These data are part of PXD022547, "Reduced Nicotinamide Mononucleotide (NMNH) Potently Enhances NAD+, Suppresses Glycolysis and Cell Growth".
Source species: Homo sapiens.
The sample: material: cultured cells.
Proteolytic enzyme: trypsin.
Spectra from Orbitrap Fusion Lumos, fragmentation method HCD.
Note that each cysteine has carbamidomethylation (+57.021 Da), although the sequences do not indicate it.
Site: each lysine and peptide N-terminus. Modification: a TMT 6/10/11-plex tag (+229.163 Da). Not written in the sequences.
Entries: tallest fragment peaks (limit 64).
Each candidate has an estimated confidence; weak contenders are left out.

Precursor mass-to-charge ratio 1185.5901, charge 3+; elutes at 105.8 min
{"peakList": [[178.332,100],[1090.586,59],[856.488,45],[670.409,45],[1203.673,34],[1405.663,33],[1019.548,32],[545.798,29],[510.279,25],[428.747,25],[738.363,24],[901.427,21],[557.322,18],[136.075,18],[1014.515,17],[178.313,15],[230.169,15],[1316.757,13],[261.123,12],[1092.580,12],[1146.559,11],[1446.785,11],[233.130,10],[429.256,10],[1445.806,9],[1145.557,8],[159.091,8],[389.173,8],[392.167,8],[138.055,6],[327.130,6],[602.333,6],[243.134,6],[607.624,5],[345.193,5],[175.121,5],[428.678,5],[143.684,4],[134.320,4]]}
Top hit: AQQLWYAIIESQTETGTPYMLYKDSC (near certain, 99%)
Modifications: only the fixed ones
Molecular formula: C154[13C]8H246N34[15N]2O49S2
Calculated mass: 3553.7515 Da
Mass error: -0.8 ppm
Share of listed intensity explained: 61%
Bonds covered: 13 of 25
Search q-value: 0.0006
Protein match: Ribonucleoside-diphosphate reductase large subunit (RRM1, P23921)
Organism: Homo sapiens
Cleavage: one end was not made by the enzyme
Order not shown by the fragments: A1-Q3, S11-T17, P18-Y19, K23-C26
Annotated peaks: 136.075: Y immonium, 159.091: W immonium, 230.169: cleaved tag, 233.130: internal PY-CO, 243.134: internal IE, 261.123: internal PY, 392.167: internal PYM, 557.322: b3+, 670.409: b4+, 738.363: y4+, 856.488: b5+, 901.427: y5+, 1014.515: y6+, 1019.548: b6+, 1090.586: b7+, 1145.557: y7+, 1146.559: y7+ isotope, 1203.673: b8+, 1316.757: b9+, 1405.663: y9+, 1445.806: b10+